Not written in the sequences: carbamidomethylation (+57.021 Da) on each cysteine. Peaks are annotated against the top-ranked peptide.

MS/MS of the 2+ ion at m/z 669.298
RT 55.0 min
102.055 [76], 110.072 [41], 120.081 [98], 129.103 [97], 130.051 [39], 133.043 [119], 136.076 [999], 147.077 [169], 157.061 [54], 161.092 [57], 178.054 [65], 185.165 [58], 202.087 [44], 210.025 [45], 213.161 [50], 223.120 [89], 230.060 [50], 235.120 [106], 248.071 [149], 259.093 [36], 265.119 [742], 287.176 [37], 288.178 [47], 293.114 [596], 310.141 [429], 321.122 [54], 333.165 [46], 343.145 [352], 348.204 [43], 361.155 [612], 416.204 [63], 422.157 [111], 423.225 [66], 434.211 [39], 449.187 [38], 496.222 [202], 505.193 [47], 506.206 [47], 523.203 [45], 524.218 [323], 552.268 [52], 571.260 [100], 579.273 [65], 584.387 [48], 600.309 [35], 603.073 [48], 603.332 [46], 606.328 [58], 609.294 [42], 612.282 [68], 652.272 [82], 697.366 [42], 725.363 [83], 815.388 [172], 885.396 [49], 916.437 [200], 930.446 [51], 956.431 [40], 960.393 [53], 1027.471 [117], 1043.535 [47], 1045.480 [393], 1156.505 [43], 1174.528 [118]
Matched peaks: 161.092 = y2, 321.122 = y3, 434.211 = y4, 815.388 = y7, 916.437 = y8, 1045.480 = y9, 1174.528 = y10, 293.114 = b2, 422.157 = b3, 523.203 = b4, 1027.471 = y9-H2O, 1156.505 = y10-H2O, 505.193 = b4-H2O, 265.119 = a2, 235.120 = internal PH, 259.093 = internal EE, 348.204 = internal PHI, 579.273 = internal PHICA, 102.055 = Imm-E, 110.072 = Imm-H, 120.081 = Imm-F, 133.043 = Imm-C(cam), 136.076 = Imm-Y
Best hit: YEETFPHICAA, 99%
Bond coverage: 7 of 10
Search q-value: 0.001
Protein: Mucin-6 (MUC6, Q6W4X9)
Protein's organism: Homo sapiens
Observed mass: 1336.581 Da
Order not shown by the fragments: F5-H7

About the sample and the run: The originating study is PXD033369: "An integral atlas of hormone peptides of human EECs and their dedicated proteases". The analysed material came from Homo sapiens. Human ileum-derived organoids with doxycycline-inducible NEUROG3 were differentiated into enteroendocrine cells to study prohormone processing. CRISPR-Cas9 knockouts of hormone-processing proteases (PCSK1, PCSK2, PCSK1/PCSK2, CPE, CPB1 and others) were compared with parental and wild-type sibling clones by peptidomics of intracellular lysates and stimulated secretomes, in technical triplicates. Experimental condition: genotype: wild type. Protease: none. The instrument in this experiment was Orbitrap Exploris 480.